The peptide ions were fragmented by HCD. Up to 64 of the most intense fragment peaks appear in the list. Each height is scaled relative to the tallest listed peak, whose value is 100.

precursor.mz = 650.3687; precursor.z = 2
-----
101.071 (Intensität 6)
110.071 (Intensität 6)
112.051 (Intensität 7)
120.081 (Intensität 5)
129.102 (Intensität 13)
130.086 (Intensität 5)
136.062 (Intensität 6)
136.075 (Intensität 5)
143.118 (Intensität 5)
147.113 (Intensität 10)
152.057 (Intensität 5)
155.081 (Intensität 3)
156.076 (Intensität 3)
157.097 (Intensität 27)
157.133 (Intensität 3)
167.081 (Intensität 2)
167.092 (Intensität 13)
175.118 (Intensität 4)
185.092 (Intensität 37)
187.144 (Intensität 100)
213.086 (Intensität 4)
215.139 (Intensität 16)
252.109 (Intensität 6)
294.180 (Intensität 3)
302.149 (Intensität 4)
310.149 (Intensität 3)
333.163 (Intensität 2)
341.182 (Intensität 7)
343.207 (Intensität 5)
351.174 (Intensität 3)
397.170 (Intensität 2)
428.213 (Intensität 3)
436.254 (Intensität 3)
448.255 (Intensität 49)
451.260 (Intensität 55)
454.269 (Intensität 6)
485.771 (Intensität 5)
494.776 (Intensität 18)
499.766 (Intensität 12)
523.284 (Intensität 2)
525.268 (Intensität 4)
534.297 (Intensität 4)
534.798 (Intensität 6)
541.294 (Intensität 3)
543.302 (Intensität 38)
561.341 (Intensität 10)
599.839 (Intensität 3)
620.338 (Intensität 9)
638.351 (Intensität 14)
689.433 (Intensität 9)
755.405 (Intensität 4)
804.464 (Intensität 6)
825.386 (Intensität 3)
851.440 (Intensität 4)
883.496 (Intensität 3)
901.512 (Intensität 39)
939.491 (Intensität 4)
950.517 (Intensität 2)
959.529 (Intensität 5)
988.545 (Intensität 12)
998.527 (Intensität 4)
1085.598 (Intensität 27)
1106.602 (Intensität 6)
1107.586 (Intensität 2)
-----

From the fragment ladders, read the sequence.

The precursor sits at m/z 650.3687 with charge 2+, so the neutral mass is 1298.723 Da.

The y series is read from the C-terminus and starts from water plus a proton (19.018):
y1 147.113: +128.095 = K
y2 294.180: +147.067 = F
y4 448.255: +154.075 = a gap that could be G + P
y5 561.341: +113.086 = L/I
y6 689.433: +128.092 = K
y7 804.464: +115.031 = D
y8 901.512: +97.048 = P
y9 988.545: +87.033 = S
y10 1085.598: +97.053 = P
Remainder from the last y ion to MH+: 214.13 = a gap that could be L/I + T

What the steps support is [gap 214.13]PSPDKL[gap 154.075]FK; they leave the rest open. L stands for leucine or isoleucine, which have the same mass.

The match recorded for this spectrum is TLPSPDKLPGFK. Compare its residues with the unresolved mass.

214.13 = TL (calculated 214.132)
154.075 = PG (calculated 154.074)
Calculated mass 1298.723 Da; observed 1298.723 Da.

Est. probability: 0.99
What each peak is:
- 147.113: y1
- 294.180: y2
- 448.255: y4
- 561.341: y5
- 689.433: y6
- 804.464: y7
- 901.512: y8
- 451.260: y8++
- 988.545: y9
- 494.776: y9++
- 1085.598: y10
- 543.302: y10++
- 599.839: y11++
- 215.139: b2
- 129.102: y1-H2O
- 130.086: y1-NH3
- 883.496: y8-H2O
- 485.771: y9-H2O++
- 534.297: y10-H2O++
- 187.144: a2
- 155.081: int(PG)
- 157.097: int(PS-CO)
- 167.081: int(PS-H2O)
- 185.092: int(PS)
- 213.086: int(PD)
- 302.149: int(PGF)
- 341.182: int(PDK)
- 397.170: int(PSPD)
- 428.213: int(SPDK)
- 454.269: int(PDKL)
- 525.268: int(PSPDK)
- 638.351: int(PSPDKL)
- 120.081: imm. F